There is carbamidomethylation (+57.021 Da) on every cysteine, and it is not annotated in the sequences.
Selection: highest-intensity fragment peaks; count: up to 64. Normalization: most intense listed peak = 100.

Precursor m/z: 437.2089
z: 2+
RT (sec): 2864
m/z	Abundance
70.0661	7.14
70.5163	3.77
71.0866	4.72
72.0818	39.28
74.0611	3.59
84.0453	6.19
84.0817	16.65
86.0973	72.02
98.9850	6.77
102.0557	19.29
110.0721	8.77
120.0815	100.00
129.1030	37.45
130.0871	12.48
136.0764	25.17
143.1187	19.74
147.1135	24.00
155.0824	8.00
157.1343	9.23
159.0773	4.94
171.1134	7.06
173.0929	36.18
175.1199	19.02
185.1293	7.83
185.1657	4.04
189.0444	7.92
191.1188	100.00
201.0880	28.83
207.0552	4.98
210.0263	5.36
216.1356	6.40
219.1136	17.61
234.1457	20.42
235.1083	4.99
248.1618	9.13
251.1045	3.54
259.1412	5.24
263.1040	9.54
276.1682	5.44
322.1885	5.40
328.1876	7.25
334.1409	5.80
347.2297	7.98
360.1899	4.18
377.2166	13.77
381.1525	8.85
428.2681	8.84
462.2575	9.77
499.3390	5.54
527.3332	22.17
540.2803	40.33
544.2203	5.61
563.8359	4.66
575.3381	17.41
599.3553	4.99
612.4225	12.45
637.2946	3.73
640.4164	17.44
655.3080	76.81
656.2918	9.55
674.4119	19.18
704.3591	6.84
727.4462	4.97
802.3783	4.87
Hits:
* AFDYTTR - 99%
Calculated mass: 872.4028 Da
Intensity explained: 40%
Cleavages seen: 6 of 6
Precursor neutral mass: 872.403 Da
Marked peaks: 74.0611 [Imm-T] | 120.0815 [Imm-F] | 136.0764 [Imm-Y] | 175.1199 [y1] | 191.1188 [a2] | 219.1136 [b2] | 259.1412 [y2-NH3] | 276.1682 [y2] | 334.1409 [b3] | 360.1899 [y3-NH3] | 377.2166 [y3] | 540.2803 [y4] | 637.2946 [y5-H2O] | 655.3080 [y5] | 802.3783 [y6]

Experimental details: Digest: trypsin. MS used: Q Exactive.